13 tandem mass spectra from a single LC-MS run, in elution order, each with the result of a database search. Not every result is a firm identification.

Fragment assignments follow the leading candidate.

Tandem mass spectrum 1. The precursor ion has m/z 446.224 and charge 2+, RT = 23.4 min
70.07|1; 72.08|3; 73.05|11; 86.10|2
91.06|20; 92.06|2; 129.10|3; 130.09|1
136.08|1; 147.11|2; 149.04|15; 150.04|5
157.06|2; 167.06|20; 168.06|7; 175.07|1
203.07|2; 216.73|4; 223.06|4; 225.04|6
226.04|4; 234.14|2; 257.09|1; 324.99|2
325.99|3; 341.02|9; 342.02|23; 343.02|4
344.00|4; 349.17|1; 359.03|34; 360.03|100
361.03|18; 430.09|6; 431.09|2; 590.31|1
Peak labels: 72.08 -> immonium V; 129.10 -> y1-18; 234.14 -> y2; 203.07 -> b2; 147.11 -> y1; 86.10 -> immonium L/I; 175.07 -> a2; 590.31 -> y5; 130.09 -> y1-17; 349.17 -> y3
Putative IDs: {"SDVLQDSK": 0.90}

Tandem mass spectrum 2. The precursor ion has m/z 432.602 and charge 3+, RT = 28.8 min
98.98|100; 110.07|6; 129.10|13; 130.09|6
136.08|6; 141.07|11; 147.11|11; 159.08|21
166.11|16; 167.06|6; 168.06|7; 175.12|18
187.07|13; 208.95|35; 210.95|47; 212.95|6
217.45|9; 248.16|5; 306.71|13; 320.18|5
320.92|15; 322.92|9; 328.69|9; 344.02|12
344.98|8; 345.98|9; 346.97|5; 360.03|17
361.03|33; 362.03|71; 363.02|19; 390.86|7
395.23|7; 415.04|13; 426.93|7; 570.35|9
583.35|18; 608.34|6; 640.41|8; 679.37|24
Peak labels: 175.12 -> y1; 583.35 -> y10-17(2+); 166.11 -> y2(2+); 328.69 -> y5(2+); 640.41 -> b6; 426.93 -> p-17(3+); 320.18 -> y5-17(2+)
Putative IDs: {"LGTRLVPVERR": 0.90}

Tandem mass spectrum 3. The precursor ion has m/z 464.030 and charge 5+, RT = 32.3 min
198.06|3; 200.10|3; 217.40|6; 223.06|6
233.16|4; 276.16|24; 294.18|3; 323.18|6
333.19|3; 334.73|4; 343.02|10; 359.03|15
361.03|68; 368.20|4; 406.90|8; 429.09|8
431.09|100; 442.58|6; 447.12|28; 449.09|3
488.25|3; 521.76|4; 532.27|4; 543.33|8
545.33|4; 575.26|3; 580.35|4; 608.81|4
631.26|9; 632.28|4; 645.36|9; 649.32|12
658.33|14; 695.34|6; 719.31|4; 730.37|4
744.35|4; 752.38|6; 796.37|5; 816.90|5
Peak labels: 658.33 -> y11(2+); 752.38 -> y13(2+); 816.90 -> y14(2+); 608.81 -> y10(2+); 294.18 -> y2; 488.25 -> y4
Putative IDs: {"SGAQPDKESTVDRLSEQGHFK": 0.90}

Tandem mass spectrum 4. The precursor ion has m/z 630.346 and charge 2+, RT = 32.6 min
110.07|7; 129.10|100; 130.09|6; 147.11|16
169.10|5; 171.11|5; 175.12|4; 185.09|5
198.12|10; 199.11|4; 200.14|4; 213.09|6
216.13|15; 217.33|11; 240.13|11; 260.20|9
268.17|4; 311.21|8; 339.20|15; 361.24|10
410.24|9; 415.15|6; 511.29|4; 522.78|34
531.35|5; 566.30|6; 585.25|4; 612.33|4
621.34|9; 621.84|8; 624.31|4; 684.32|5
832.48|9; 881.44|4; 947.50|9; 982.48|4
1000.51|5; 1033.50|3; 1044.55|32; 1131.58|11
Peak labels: 129.10 -> y1-18; 522.78 -> y10(2+); 1044.55 -> y10; 147.11 -> y1; 216.13 -> b2; 1131.58 -> y11; 198.12 -> b2-18; 361.24 -> y3; 947.50 -> y9; 260.20 -> y2; 832.48 -> y8; 621.34 -> p-18(2+); 621.84 -> p-17(2+); 415.15 -> PDSD internal; 130.09 -> y1-17; 566.30 -> y11(2+); 213.09 -> PD internal; 185.09 -> SP internal; 171.11 -> VA internal; 531.35 -> y5; 1000.51 -> b10; 585.25 -> PDSDVA internal; 982.48 -> b10-18; 199.11 -> b2-17; 881.44 -> b9-18
Putative IDs: {"KSPDSDVAVTLK": 0.99}

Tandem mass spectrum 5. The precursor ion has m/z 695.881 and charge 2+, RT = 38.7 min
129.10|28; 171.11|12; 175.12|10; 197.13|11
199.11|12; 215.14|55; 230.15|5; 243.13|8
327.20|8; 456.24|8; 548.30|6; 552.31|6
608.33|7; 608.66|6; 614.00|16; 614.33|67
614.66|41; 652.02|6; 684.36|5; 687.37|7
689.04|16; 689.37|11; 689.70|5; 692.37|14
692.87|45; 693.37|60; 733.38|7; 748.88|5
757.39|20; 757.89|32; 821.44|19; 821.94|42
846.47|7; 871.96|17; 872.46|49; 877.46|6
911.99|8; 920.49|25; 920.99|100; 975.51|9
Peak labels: 175.12 -> y1; 975.51 -> y9; 846.47 -> y8; 733.38 -> y7; 552.31 -> y10(2+)
Putative IDs: {"TSVKELSEVGSVR": 0.90}

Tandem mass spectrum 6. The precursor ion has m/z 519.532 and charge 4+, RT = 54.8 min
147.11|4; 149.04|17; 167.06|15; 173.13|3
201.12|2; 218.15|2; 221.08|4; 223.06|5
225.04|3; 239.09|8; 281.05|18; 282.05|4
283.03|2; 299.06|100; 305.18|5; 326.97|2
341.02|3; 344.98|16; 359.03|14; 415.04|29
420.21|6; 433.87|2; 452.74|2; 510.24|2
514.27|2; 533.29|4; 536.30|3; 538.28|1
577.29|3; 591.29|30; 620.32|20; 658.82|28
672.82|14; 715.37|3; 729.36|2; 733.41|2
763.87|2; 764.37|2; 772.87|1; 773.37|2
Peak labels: 147.11 -> y1; 536.30 -> b4
Putative IDs: {"EIRHPNIITLHDVFENK": 0.60}
Probable second peptide in the scan: LERDFSRYNYLSLDSAK (4+, m/z 520.01): 218.15 -> y2; 305.18 -> y3; 420.21 -> y4; 533.29 -> y5; 620.32 -> y6; 733.41 -> y7

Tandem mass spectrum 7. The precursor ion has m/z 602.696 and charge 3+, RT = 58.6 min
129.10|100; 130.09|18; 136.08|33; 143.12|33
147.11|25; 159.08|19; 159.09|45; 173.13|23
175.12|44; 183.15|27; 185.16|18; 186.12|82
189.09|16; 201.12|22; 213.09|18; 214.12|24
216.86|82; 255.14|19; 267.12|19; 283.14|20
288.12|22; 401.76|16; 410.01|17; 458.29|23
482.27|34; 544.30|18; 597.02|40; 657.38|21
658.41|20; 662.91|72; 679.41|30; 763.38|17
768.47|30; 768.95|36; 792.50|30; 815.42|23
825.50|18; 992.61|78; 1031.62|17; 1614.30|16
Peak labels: 662.91 -> y12(2+); 175.12 -> y1; 597.02 -> p-17(3+); 768.95 -> y14(2+); 482.27 -> b4; 768.47 -> y7; 255.14 -> y2-17; 825.50 -> y15(2+)
Putative IDs: {"RIPDSIISRGVQVLPR": 0.90}

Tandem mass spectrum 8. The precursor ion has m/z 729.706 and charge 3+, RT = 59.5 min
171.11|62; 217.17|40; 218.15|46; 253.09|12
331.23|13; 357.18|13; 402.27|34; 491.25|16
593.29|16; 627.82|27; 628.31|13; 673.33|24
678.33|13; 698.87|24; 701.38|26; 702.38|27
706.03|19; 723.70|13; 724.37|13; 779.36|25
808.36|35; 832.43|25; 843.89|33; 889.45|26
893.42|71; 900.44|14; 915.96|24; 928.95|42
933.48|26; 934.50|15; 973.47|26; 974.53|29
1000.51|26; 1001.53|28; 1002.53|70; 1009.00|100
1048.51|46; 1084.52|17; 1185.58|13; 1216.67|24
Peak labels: 1009.00 -> y18(2+); 893.42 -> b16(2+); 1002.53 -> b9; 171.11 -> b2; 1048.51 -> y10; 218.15 -> y2; 928.95 -> b17(2+); 402.27 -> y4; 627.82 -> b11(2+); 889.45 -> b8; 933.48 -> y9; 973.47 -> y17(2+); 832.43 -> y8; 779.36 -> b14(2+); 915.96 -> y16(2+); 706.03 -> y19(3+); 593.29 -> y11(2+); 723.70 -> p-18(3+); 1185.58 -> y11; 678.33 -> b12(2+); 357.18 -> b4; 331.23 -> y3; 253.09 -> HD internal
Putative IDs: {"AVADYVRNIHDTSDLDAIAK": 0.99}

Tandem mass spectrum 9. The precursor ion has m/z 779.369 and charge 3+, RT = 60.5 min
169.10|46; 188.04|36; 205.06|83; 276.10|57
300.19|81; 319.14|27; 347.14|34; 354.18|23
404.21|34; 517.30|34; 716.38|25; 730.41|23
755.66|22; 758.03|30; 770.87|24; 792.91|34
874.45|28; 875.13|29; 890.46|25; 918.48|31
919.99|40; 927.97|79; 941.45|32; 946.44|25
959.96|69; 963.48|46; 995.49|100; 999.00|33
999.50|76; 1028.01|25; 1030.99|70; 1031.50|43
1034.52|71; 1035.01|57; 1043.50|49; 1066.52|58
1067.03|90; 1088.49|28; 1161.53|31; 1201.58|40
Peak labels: 995.49 -> y17(2+); 205.06 -> b2; 927.97 -> y16-64(2+); 1030.99 -> b19(2+); 959.96 -> y16(2+); 1066.52 -> y19(2+); 276.10 -> b3; 347.14 -> b4; 792.91 -> y13(2+); 941.45 -> y8-17; 874.45 -> y14(2+); 354.18 -> b5-64
Putative IDs: {"GM(+15.99)AAAGNYAWVNRSSM(+15.99)TFLTR": 0.90}

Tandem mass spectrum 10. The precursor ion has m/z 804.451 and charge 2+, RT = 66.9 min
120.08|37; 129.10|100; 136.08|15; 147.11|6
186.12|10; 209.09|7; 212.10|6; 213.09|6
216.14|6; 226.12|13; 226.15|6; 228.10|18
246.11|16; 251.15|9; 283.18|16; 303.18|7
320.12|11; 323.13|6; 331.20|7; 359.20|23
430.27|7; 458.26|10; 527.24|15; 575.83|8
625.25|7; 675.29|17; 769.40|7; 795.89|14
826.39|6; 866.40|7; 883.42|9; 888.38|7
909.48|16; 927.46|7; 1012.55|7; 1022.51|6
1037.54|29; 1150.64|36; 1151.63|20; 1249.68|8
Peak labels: 129.10 -> y1-18; 1150.64 -> y9; 1037.54 -> y8; 359.20 -> b4; 228.10 -> b3-18; 909.48 -> y7; 246.11 -> b3; 136.08 -> immonium Y; 458.26 -> b5; 575.83 -> y9(2+); 331.20 -> a4; 430.27 -> a5; 769.40 -> b8-17; 147.11 -> y1
Putative IDs: {"SSALVIQSYIRGWK": 0.90}

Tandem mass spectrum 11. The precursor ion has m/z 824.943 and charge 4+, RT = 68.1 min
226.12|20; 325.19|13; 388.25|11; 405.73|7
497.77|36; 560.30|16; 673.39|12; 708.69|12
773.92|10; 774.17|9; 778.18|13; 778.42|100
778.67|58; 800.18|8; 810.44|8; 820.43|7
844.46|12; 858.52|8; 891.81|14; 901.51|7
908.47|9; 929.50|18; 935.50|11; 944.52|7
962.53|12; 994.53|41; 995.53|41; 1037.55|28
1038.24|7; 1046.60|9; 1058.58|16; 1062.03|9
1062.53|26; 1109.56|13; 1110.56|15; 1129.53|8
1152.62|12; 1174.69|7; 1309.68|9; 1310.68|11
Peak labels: 995.53 -> y9 iso1; 994.53 -> y9; 497.77 -> y9(2+); 560.30 -> y5; 1110.56 -> y10 iso1; 1109.56 -> y10; 325.19 -> PQV internal; 673.39 -> y6; 1310.68 -> y12 iso1; 388.25 -> y3; 1062.03 -> y21(2+); 1046.60 -> b10; 1309.68 -> y12; 810.44 -> y7; 405.73 -> y7(2+); 1174.69 -> b11; 820.43 -> b8
Putative IDs: {"TSPQVLGHILKPGTTESGALSLDPSHIGDLQK": 0.90}

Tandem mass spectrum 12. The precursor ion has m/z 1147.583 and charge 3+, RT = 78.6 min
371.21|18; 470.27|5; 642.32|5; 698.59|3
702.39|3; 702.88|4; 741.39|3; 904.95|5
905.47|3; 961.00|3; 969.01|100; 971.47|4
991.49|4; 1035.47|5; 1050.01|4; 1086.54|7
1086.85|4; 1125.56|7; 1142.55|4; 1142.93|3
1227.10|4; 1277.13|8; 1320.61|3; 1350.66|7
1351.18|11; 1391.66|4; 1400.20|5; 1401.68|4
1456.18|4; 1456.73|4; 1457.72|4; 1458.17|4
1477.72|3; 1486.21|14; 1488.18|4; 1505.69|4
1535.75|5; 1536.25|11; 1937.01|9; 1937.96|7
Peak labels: 969.01 -> y17(2+); 371.21 -> b3; 1486.21 -> y27(2+); 1536.25 -> y28(2+) iso1; 1937.01 -> y17; 1277.13 -> y23(2+); 1350.66 -> y24(2+); 1125.56 -> y20(2+); 1400.20 -> y25(2+); 470.27 -> b4; 642.32 -> b6; 1535.75 -> y28(2+); 1457.72 -> y26(2+); 741.39 -> b7; 1477.72 -> y27-17(2+)
Putative IDs: {"LAWVGDVFTTTPTDPRPLTSPLRQAADEEEK": 0.90}

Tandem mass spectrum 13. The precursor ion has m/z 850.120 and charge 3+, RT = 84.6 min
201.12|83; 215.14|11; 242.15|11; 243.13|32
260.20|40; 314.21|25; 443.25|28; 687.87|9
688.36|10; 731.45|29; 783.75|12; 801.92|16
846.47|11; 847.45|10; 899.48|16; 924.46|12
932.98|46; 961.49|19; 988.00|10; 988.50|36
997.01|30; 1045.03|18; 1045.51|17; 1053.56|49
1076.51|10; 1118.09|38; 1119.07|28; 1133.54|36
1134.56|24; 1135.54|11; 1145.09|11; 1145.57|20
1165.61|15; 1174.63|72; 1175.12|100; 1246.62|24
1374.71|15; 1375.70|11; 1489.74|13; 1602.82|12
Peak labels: 201.12 -> b2; 1174.63 -> b10; 1053.56 -> y18(2+); 932.98 -> y16(2+); 260.20 -> y2; 1118.09 -> y19(2+); 1133.54 -> y10; 988.50 -> y17-17(2+); 243.13 -> LE internal; 997.01 -> y17(2+); 731.45 -> y6; 443.25 -> b4; 314.21 -> b3; 1246.62 -> y11; 961.49 -> y8; 1045.03 -> y18-17(2+); 801.92 -> y14(2+); 1374.71 -> y12; 1165.61 -> y20-18(2+); 1489.74 -> y13; 924.46 -> y16-17(2+); 1602.82 -> y14; 242.15 -> LQ internal; 1145.09 -> b20(2+); 215.14 -> LE-28 internal; 846.47 -> y7; 988.00 -> y17-18(2+); 847.45 -> b7; 1076.51 -> y9; 687.87 -> y12(2+)
Putative IDs: {"TVLELQYVLDKLGDDDVRTDLK": 0.99}

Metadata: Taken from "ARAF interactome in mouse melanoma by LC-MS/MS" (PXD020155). Origin (species): Mus musculus. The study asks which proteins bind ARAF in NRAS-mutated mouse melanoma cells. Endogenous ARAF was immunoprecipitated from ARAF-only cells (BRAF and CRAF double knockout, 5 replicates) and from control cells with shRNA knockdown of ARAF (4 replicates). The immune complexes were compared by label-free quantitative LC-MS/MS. Recorded for this sample: strain: NRAS-mutated mouse melanoma cells; material: cultured melanoma cells; medium: HAM F-12 with 10% fetal bovine serum; extract: anti-ARAF immunoprecipitation, on-bead tryptic digest. Digestion of the proteins employed trypsin. Tandem mass spectra were obtained on Q Exactive HF-X by means of HCD fragmentation.